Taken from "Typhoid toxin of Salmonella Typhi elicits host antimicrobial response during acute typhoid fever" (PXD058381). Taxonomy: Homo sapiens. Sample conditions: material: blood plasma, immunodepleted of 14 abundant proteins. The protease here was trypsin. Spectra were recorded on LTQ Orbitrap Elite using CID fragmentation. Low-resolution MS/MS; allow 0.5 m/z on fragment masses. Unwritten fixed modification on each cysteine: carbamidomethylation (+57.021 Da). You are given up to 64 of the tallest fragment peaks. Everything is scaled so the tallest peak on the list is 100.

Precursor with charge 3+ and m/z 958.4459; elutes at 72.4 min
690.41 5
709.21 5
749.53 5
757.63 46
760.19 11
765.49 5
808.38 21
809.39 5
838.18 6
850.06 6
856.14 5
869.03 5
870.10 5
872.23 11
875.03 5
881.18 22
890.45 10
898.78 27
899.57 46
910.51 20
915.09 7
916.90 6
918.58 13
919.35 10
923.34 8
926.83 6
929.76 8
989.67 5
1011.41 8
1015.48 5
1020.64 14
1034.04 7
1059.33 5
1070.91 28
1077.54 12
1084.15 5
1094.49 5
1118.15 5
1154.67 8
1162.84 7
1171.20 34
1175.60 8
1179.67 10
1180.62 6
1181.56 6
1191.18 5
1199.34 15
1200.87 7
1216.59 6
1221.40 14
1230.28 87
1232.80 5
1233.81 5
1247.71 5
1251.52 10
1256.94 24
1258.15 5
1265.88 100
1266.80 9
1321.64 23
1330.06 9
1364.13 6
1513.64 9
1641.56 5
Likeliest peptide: SGAQATW[Dioxidation]TELPWPHEKVDGALCMEK, probability 85%; alternatively something unlisted, probability 15%
PTMs: dioxidation on W7 | Chemical formula: C125H189N33O41S2 | Mass error: -0.1 ppm | Bond coverage: 12 of 24 | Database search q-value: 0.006 | Protein: Hemopexin (HPX, P02790) | Residues: 387-411 | Protein's organism: Homo sapiens | Observed mass: 2872.316 Da
Matched peaks:
808.38 → y7
923.34 → y8
1513.64 → y13
757.63 → y13++
898.78 → y15++
1070.91 → y18++
1179.67 → y19++
1230.28 → y20++
1265.88 → y21++
1330.06 → y22++
910.51 → y23+++
929.76 → y24+++
1077.54 → b10
1364.13 → b24++
809.39 → y7 isotope